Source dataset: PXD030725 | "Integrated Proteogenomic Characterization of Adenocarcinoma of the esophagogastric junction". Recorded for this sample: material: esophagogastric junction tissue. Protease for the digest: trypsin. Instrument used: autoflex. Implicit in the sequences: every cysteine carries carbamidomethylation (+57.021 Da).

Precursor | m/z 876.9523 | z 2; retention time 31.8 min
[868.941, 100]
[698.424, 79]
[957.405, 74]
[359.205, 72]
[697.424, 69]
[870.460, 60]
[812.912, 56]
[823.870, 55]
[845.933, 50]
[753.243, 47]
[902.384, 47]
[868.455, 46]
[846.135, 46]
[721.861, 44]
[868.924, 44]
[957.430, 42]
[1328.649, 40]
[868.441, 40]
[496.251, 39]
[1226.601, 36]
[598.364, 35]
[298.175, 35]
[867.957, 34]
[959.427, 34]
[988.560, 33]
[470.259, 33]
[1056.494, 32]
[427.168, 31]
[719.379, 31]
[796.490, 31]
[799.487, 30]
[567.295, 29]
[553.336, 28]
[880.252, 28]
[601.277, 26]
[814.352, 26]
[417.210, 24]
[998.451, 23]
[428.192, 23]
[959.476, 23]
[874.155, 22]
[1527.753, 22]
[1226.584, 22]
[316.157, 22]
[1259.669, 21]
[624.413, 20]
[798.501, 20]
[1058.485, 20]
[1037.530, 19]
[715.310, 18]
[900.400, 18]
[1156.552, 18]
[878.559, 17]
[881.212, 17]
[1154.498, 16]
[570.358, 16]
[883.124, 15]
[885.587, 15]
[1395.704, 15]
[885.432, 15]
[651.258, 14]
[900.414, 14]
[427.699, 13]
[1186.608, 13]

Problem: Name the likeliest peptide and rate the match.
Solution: KPSITAVVGSMDAHPSR 99%

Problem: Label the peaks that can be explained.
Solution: 298.175: internal PSI | 359.205: y3+ | 470.259: internal PSITA | 567.295: y5+ | 570.358: a6+ | 598.364: b6+ | 697.424: b7+ | 796.490: b8+ | 812.912: y16++ | 867.957: prec-H2O++ | 868.441: prec-NH3++ | 868.455: prec-H2O++ M+1 | 900.400: y8+ | 957.430: y9+ | 1056.494: y10+ | 1186.608: b12+ | 1226.601: y12+ | 1527.753: y15+